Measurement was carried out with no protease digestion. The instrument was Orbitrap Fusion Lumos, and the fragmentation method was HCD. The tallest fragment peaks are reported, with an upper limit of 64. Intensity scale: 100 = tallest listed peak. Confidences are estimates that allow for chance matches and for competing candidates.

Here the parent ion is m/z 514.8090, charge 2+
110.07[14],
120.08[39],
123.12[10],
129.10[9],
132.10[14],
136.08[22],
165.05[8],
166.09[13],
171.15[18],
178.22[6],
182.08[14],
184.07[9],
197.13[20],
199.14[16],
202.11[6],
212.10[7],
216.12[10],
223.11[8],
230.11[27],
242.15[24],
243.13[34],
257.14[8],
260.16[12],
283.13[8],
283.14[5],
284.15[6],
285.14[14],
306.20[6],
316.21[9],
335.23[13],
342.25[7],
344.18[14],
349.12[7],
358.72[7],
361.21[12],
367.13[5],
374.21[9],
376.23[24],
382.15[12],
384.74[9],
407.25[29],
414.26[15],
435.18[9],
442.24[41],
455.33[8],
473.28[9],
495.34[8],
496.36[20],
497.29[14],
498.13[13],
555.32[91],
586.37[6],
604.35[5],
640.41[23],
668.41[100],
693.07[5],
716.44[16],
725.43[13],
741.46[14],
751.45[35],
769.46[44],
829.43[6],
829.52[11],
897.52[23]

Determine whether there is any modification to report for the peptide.
No, none.

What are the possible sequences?
1. RVADILTQL, probability 90%

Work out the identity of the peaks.
y1 132.10 | int(TQ-H2O) 212.10 | int(TQ) 230.11 | y2-H2O 242.15 | y2-NH3 243.13 | y2 260.16 | y3-NH3 344.18 | y3 361.21 | b7-H2O(2+) 376.23 | b4 442.24 | b5 555.32 | a6 640.41 | b6 668.41 | a7 741.46 | b7-H2O 751.45 | b7 769.46 | b8 897.52

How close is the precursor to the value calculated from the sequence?
The m/z calculates to 514.8086, so the error is +0.8 ppm.

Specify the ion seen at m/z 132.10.
m/z 132.10 is y1: the last residue (L), charge 1+.